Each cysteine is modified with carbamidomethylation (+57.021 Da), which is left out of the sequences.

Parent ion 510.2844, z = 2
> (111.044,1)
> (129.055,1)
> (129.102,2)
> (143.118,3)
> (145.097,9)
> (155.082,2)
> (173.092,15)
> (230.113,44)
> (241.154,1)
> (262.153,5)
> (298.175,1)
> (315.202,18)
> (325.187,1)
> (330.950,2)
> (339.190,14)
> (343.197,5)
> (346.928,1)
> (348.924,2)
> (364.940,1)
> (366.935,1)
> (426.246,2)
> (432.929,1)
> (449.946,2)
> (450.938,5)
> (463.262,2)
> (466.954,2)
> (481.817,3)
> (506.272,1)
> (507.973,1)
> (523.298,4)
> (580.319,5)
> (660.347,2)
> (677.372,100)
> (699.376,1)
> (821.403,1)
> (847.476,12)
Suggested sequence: TAGLPGPPGPR 0.99
Modifications: none
Calculated monoisotopic mass: 1018.5560 Da
Intensity explained: 87%
Bond coverage: 6 of 10
From protein: Collagen alpha-1(XX) chain (COL20A1, Q9P218)
Organism: Homo sapiens
Order taken from the database: T1-A2, P8-R11
Labelled peaks: 145.097 is a2 | 155.082 is b2-H2O | 173.092 is b2 | 230.113 is b3 | 262.153 is y5 2+ | 315.202 is a4 | 325.187 is b4-H2O | 339.190 is y7 2+ | 343.197 is b4 | 426.246 is y4 | 506.272 is y5-NH3 | 523.298 is y5 | 580.319 is y6 | 660.347 is y7-NH3 | 677.372 is y7 | 847.476 is y9

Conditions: Organism of origin: Homo sapiens. Fragmentation was carried out by HCD.